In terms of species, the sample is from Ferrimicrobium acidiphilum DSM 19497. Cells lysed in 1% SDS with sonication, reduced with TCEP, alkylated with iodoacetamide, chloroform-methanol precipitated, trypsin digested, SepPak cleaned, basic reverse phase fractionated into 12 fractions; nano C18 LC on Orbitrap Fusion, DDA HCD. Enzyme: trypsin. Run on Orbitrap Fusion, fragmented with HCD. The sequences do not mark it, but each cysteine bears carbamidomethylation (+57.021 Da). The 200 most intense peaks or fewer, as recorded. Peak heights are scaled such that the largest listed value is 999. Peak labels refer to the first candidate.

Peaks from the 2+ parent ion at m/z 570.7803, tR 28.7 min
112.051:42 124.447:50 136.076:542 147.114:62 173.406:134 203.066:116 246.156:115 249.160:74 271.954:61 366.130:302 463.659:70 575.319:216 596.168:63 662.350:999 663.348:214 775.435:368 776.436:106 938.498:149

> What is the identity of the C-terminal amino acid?
Arginine (R)

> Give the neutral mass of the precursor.
1139.546 Da, calculated as (m/z − 1.00728) × 2.

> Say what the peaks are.
y2 +AR 246.16, y5 +TVE 575.32, y6 +S 662.35, y7 +L 775.44, y8 +Y 938.50, b2 +SD 203.07, b3 +Y 366.13, imm Y 136.08, y6 13C 663.35, y7 13C 776.44

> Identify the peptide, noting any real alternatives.
1) SDYLSTVEAR (99%)

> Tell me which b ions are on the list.
b2 and b3.

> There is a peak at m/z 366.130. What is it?
m/z: 366.130 | Ion: b3 | Description: the first 3 residues (SDY), charge 1+